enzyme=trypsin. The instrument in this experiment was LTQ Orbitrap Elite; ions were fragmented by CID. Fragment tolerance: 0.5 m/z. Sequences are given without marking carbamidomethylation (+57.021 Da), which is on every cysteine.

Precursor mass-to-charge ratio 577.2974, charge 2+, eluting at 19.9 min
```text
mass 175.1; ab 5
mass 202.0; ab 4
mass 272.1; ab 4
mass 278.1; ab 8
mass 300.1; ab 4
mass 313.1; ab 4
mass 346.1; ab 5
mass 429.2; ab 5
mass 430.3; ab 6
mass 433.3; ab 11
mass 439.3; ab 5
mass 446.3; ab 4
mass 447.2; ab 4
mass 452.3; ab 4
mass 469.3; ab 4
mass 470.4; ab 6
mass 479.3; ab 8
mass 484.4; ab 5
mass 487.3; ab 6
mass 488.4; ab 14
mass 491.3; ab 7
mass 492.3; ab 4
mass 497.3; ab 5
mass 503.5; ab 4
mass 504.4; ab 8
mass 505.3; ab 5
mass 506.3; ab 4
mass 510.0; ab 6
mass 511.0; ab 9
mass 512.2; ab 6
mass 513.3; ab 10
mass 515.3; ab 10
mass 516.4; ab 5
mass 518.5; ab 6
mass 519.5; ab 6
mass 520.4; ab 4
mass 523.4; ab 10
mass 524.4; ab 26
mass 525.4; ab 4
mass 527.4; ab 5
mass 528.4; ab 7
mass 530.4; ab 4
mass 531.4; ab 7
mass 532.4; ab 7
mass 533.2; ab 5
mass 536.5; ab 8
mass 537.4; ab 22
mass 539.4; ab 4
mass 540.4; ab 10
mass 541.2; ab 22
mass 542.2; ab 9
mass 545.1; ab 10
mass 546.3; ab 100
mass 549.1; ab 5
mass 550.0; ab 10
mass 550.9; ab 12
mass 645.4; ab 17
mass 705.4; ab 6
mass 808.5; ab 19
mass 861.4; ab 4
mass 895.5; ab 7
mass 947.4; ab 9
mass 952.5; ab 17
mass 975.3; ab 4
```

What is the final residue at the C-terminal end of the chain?
Lysine (K).

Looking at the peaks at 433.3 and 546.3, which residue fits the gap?
Gap 113.0: leucine or isoleucine (L/I), residue mass 113.1.

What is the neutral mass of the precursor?
It comes to 1152.580 Da, via (m/z − 1.00728) × 2.

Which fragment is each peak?
y5+ 546.3, y7+ 808.5, y9+ 952.5, y6+ 645.4, y4+ 433.3, y8+ 895.5, y5-H2O+ 528.4, b4+ 346.1, b2+ 202.0

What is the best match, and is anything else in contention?
NSGSYVLNATK (prob. 99%)

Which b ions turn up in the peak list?
b2 and b4.

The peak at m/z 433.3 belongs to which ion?
m/z 433.3 corresponds to y4+, i.e. the last 4 residues (NATK), charge 1+.

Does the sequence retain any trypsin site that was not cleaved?
No.